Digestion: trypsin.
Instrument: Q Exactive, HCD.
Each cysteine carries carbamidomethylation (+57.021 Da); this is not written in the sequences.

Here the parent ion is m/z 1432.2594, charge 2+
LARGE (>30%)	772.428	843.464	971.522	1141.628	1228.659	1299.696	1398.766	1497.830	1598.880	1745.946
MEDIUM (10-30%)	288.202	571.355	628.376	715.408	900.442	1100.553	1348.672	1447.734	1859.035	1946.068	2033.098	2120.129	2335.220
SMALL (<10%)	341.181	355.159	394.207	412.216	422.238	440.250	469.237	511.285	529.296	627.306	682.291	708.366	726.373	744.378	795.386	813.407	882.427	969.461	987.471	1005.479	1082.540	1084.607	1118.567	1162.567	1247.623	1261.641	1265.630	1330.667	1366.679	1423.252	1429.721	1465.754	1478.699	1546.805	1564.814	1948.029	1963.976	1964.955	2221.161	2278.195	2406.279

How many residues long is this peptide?
Residues: 31.

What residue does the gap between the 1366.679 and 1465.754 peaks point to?
Observed 99.075, residue mass 99.068, matched to valine (V).

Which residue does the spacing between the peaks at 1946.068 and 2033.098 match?
The residue matching the gap of 87.030 is serine (S), residue mass 87.032.

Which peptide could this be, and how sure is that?
VSVATAGGTSSSLFTVVASGIQAGSGPSVIR [0.99]

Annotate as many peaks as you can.
288.20	y2
341.18	internal GPSV
440.25	b5-H2O
511.29	b6-H2O
529.30	b6
571.36	y5
628.38	y6
715.41	y7
726.37	b9-H2O
744.38	b9
772.43	y8
813.41	b10-H2O
843.46	y9
900.44	b11-H2O
971.52	y10
987.47	b12-H2O
1005.48	b12
1084.61	y11
1100.55	b13-H2O
1118.57	b13
1141.63	y12
1228.66	y13
1247.62	b14-H2O
1265.63	b14
1299.70	y14
1348.67	b15-H2O
1366.68	b15
1398.77	y15
1423.25	parent-H2O 2+
1447.73	b16-H2O
1465.75	b16
1497.83	y16
1546.81	b17-H2O
1564.81	b17
1598.88	y17
1745.95	y18
1859.04	y19
1946.07	y20
2033.10	y21
2120.13	y22
2221.16	y23
2278.20	y24
2335.22	y25